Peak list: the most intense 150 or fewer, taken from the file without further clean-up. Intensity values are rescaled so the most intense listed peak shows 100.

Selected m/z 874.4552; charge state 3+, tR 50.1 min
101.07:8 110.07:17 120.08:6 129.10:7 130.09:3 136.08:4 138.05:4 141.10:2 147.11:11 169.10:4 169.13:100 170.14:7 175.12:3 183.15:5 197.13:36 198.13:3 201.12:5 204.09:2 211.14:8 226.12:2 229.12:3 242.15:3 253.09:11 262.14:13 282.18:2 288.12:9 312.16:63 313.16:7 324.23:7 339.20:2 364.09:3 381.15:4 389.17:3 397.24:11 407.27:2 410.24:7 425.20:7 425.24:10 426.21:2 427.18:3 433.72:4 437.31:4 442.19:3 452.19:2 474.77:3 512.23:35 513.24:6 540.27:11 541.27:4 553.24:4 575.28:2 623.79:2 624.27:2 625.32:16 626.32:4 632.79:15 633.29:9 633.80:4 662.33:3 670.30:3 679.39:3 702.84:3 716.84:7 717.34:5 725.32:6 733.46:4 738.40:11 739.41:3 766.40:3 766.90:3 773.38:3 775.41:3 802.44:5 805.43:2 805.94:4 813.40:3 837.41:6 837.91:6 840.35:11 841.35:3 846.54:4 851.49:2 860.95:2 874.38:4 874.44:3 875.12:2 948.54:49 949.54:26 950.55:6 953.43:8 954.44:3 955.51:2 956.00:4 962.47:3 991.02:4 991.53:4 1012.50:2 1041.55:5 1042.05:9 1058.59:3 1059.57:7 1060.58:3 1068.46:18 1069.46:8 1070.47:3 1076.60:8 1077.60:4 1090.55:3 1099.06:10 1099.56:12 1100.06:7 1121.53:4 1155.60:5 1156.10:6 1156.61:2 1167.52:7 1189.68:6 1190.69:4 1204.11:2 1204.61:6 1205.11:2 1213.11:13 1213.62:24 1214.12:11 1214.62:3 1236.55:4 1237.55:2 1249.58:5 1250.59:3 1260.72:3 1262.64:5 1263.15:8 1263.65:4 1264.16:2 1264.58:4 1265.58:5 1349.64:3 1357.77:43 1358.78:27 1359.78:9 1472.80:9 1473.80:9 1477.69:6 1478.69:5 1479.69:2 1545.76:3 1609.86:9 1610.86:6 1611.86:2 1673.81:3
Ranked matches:
* PVDIDTATAQHDPALQPLLISYDK	0.99
Mods: none
Monoisotopic mass: 2620.3384 Da
Precursor mass error: +2.0 ppm
Backbone bonds with an ion: 22 of 23
Fragment ions:
m/z 101.07: immonium Q
m/z 110.07: immonium H
m/z 129.10: y1-H2O
m/z 130.09: y1-NH3
m/z 136.08: immonium Y
m/z 141.10: internal PA-CO
m/z 147.11: y1
m/z 169.10: internal PA
m/z 169.13: a2
m/z 170.14: a2 isotope
m/z 183.15: internal PL-CO
m/z 197.13: b2
m/z 198.13: b2 isotope
m/z 201.12: internal IS
m/z 211.14: internal PL
m/z 226.12: internal QP
m/z 229.12: internal DI
m/z 242.15: internal LQ
m/z 253.09: internal HD
m/z 262.14: y2
m/z 282.18: internal PAL
m/z 288.12: internal DTA
m/z 312.16: b3
m/z 313.16: b3 isotope
m/z 324.23: internal PLL
m/z 339.20: internal LQP
m/z 381.15: internal QHD
m/z 389.17: internal DTAT
m/z 397.24: a4
m/z 410.24: internal PALQ
m/z 425.20: y3
m/z 425.24: b4
m/z 426.21: y3 isotope
m/z 437.31: internal PLLI
m/z 452.19: internal AQHD
m/z 474.77: y8^2+
m/z 512.23: y4
m/z 513.24: y4 isotope
m/z 540.27: b5
m/z 541.27: b5 isotope
m/z 575.28: b11^2+
m/z 623.79: b12-H2O^2+
m/z 624.27: b12-NH3^2+
m/z 625.32: y5
m/z 626.32: y5 isotope
m/z 632.79: b12^2+
m/z 633.29: b12^2+ isotope
m/z 633.80: b12^2+ 2nd isotope
m/z 679.39: y12^2+
m/z 716.84: b14^2+
m/z 717.34: b14^2+ isotope
m/z 738.40: y6
m/z 739.41: y6 isotope
m/z 773.38: b15^2+
m/z 805.43: y14^2+
m/z 805.94: y14^2+ isotope
m/z 813.40: b8
m/z 837.41: b16^2+
m/z 837.91: b16^2+ isotope
m/z 851.49: y7
m/z 860.95: y15-NH3^2+
m/z 948.54: y8
m/z 949.54: y8 isotope
m/z 950.55: y8 2nd isotope
m/z 955.51: y17^2+
m/z 956.00: y17^2+ isotope
m/z 991.02: y18^2+
m/z 991.53: y18^2+ isotope
m/z 1012.50: b10
m/z 1041.55: y19^2+
m/z 1042.05: y19^2+ isotope
m/z 1058.59: y9-H2O
m/z 1059.57: y9-NH3
m/z 1060.58: y9-NH3 isotope
m/z 1076.60: y9
m/z 1077.60: y9 isotope
m/z 1155.60: y21^2+
m/z 1156.10: y21^2+ isotope
m/z 1156.61: y21^2+ 2nd isotope
m/z 1189.68: y10
m/z 1190.69: y10 isotope
m/z 1204.11: y22-H2O^2+
m/z 1204.61: y22-NH3^2+
m/z 1205.11: y22-NH3^2+ isotope
m/z 1213.11: y22^2+
m/z 1213.62: y22^2+ isotope
m/z 1214.12: y22^2+ 2nd isotope
m/z 1214.62: y22^2+ 3rd isotope
m/z 1260.72: y11
m/z 1262.64: y23^2+
m/z 1263.15: y23^2+ isotope
m/z 1263.65: y23^2+ 2nd isotope
m/z 1264.16: y23^2+ 3rd isotope
m/z 1264.58: b12
m/z 1265.58: b12 isotope
m/z 1357.77: y12
m/z 1358.78: y12 isotope
m/z 1359.78: y12 2nd isotope
m/z 1472.80: y13
m/z 1473.80: y13 isotope
m/z 1545.76: b15
m/z 1609.86: y14
m/z 1610.86: y14 isotope
m/z 1611.86: y14 2nd isotope
m/z 1673.81: b16

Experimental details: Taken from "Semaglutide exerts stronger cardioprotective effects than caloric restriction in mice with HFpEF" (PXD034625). Sample from Mus musculus. Digestion was done with trypsin. For these spectra the fragmentation method was HCD.